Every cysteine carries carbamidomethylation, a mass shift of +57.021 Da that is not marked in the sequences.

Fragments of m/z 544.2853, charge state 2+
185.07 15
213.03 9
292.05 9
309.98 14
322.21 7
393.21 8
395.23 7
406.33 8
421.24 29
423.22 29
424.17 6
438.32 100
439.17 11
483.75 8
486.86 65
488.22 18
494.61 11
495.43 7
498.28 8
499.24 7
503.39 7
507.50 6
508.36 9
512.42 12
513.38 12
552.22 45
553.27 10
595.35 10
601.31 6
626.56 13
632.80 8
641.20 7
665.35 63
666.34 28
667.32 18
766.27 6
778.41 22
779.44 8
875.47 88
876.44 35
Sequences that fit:
#1 DPPLLMVM(ox)R 99%
Modifications: oxidation on M8
Chemical formula: C47H82N12O13S2
Error: -0.5 ppm
Explained intensity: 75%
Backbone bonds with an ion: 7 of 8
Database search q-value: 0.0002
Protein match: Sterol 14-alpha demethylase (CYP51, Q7Z1V1)
Residues: 353-361
Interpreted peaks: a2 185.07, b2 213.03, b3-H2O 292.05, b3 309.98, y2 322.21, a4 395.23, y3 421.24, b4 423.22, b4 iso1 424.17, y7++ 438.32, y8++ 486.86, y4 552.22, y4 iso1 553.27, y5 665.35, y5 iso1 666.34, b7 766.27, y6 778.41, y6 iso1 779.44, y7 875.47, y7 iso1 876.44

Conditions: Organism(s): Trypanosoma cruzi Dm28c. Recorded for this sample: strain: Dm28c; genotype: wild type. The sample was digested using trypsin. Tandem mass spectra were obtained on LTQ Orbitrap XL ETD. MS2 resolution: low (0.5 m/z tolerance).